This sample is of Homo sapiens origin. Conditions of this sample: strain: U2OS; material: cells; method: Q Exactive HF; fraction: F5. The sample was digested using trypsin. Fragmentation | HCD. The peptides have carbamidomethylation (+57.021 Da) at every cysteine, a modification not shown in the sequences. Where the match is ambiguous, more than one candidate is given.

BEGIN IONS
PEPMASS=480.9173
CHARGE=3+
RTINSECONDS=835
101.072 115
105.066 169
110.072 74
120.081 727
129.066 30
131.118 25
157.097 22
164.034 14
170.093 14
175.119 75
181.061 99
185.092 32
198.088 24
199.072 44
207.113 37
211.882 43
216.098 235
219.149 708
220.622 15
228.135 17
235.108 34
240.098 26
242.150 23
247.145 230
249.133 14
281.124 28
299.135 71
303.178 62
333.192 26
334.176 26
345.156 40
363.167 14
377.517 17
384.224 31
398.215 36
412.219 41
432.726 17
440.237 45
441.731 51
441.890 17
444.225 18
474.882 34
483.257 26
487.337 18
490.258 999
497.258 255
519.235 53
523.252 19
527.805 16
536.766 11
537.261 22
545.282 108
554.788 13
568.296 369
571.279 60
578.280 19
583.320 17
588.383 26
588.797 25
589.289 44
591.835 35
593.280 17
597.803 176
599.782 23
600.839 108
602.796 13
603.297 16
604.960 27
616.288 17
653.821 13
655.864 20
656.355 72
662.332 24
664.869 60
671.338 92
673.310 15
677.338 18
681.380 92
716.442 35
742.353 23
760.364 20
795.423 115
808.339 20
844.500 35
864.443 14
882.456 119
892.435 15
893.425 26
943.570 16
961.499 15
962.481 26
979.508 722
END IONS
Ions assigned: 175.119 -> y1+ +R, 303.178 -> y2+ +Q, 440.237 -> y3+ +H, 220.622 -> y3++, 497.258 -> y4+ +G, 249.133 -> y4++, 568.296 -> y5+ +A, 681.380 -> y6+ +L, 795.423 -> y7+ +N, 398.215 -> y7++, 882.456 -> y8+ +S, 441.731 -> y8++, 979.508 -> y9+ +P, 490.258 -> y9++, 597.803 -> y11++ +SQ, 671.338 -> y12++ +F, 247.145 -> b2+ +VF, 334.176 -> b3+ +S, 760.364 -> b7+, 864.443 -> y8-H2O+, 432.726 -> y8-H2O++, 961.499 -> y9-H2O+, 962.481 -> y9-NH3+, 545.282 -> y10-H2O++, 588.797 -> y11-H2O++, 589.289 -> y11-NH3++, 662.332 -> y12-H2O++, 444.225 -> b4-H2O+, 742.353 -> b7-H2O+, 219.149 -> a2+, 129.066 -> internal AG, 157.097 -> internal PS-CO, 185.092 -> internal PS, 198.088 -> internal SQ-H2O, 207.113 -> internal FS-CO, 216.098 -> internal SQ, 228.135 -> internal NL, 235.108 -> internal FS, 242.150 -> internal LAG, 281.124 -> internal PSN-H2O, 299.135 -> internal PSN, 345.156 -> internal FSQ-H2O, 363.167 -> internal FSQ, 412.219 -> internal PSNL, 483.257 -> internal PSNLA, 101.072 -> immonium Q, 110.072 -> immonium H, 120.081 -> immonium F
Candidate: VFSQPSNLAGHQR (prob. 0.99)
Calculated mass: 1439.7270 Da
Error: +2.2 ppm
Share of listed intensity explained: 81%
Protein: Zinc finger protein 665 (ZNF665, Q9H7R5)
Organism: Homo sapiens
Precursor neutral mass: 1439.730 Da